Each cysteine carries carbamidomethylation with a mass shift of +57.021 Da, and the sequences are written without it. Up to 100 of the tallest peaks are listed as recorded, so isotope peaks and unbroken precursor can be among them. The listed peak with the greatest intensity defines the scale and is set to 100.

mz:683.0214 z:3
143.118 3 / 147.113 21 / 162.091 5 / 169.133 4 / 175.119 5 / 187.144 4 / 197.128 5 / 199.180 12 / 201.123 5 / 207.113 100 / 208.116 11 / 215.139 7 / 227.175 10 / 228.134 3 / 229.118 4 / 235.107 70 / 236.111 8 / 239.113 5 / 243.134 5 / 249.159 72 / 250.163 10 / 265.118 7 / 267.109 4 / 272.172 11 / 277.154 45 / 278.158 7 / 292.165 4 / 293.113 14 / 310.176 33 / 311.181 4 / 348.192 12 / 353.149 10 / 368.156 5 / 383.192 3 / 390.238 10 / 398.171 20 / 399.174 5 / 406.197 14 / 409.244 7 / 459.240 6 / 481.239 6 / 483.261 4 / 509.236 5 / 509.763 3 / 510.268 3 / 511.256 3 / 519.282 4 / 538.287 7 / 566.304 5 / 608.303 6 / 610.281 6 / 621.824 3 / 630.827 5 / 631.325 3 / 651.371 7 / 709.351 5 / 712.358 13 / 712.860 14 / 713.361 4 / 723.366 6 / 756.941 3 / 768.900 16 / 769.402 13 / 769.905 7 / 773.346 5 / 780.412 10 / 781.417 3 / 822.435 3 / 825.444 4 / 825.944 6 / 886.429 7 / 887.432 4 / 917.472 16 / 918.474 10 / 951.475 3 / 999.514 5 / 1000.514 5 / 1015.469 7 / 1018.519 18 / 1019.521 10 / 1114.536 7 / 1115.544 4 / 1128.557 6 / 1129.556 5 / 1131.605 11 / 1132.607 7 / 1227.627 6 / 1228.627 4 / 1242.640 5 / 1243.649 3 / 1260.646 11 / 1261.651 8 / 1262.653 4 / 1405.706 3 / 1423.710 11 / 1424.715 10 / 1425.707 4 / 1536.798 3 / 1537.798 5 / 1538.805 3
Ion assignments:
ion	m/z
y1 +K	147.11
y2 +Y	310.18
y3 +V	409.24
y4 +E	538.29
y5 +I	651.37
y6 +E	780.41
y7 +H	917.47
y7^2	459.24
y8 +T	1018.52
y8^2	509.76
y9 +L	1131.61
y9^2	566.30
y10 +E	1260.65
y10^2	630.83
y11 +Y	1423.71
y11^2	712.36
y12 +L	1536.80
y12^2	768.90
y13^2 +I	825.44
b2 +YA	235.11
b3 +Y	398.17
b4 +I	511.26
y2-H2O	292.17
y10-H2O	1242.64
y10-H2O^2	621.82
y11-H2O	1405.71
a2	207.11
a4	483.26
internal LT-CO	187.14
internal LT-H2O	197.13
internal IL-CO	199.18
internal EV-CO	201.12
internal LT	215.14
internal IL	227.18
internal EV	229.12
internal TH	239.11
internal EL	243.13
internal YI-CO	249.16
internal YE-CO	265.12
internal HE	267.11
internal YI	277.15
internal YE	293.11
internal AYI	348.19
internal THE	368.16
internal YIL	390.24
internal LYE	406.20
internal ELTH	481.24
internal HEIE	509.24
internal ILYE	519.28
a2 M+1	208.12
b2 M+1	236.11
internal YI-CO M+1	250.16
internal YI M+1	278.16
y2 M+1	311.18
b3 M+1	399.17
y8^2 M+1	510.27
y10^2 M+1	631.33
y11^2 M+1	712.86
y11^2 M+2	713.36
y12^2 M+1	769.40
y12^2 M+2	769.91
y6 M+1	781.42
y13^2 M+1	825.94
y7 M+1	918.47
y8 M+1	1019.52
y9 M+1	1132.61
y10-H2O M+1	1243.65
y10 M+1	1261.65
y10 M+2	1262.65
y11 M+1	1424.72
y11 M+2	1425.71
y12 M+1	1537.80
y12 M+2	1538.81
Suggested sequence: YAYILYELTHEIEVYK
Reliability: high
Alternative assignments: none in contention
Calculated monoisotopic mass: 2046.0350 Da; Intensity explained: 86%; Bond coverage: 14 of 15; Protein match: 6-phosphogluconolactonase (pgl_2, C7GD36); Taxon: Roseburia intestinalis; Residues whose order the peaks leave open: Y1-A2

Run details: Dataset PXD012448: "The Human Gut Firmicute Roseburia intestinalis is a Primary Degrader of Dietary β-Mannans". Taxonomy: Roseburia intestinalis L1-82. Cleavage enzyme: trypsin. The fragmentation method was HCD, and the measurements were made on Q Exactive.